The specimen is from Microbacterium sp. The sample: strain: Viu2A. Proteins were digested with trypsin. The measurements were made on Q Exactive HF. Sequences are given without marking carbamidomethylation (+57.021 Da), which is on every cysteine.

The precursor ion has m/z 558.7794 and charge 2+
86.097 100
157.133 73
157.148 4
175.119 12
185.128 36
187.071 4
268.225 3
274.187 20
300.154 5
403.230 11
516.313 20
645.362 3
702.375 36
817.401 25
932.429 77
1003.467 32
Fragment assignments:
175.119: y1
274.187: y2
403.230: y3
516.313: y4
645.362: y5
702.375: y6
817.401: y7
932.429: y8
1003.467: y9
185.128: b2
300.154: b3
157.133: a2
187.071: internal AD
86.097: imm. L/I
Likeliest peptide: LADDGEIEVR (confident, 99%)
Modifications: none
Chemical formula: C46H77N13O19
Theoretical neutral mass: 1115.5459 Da
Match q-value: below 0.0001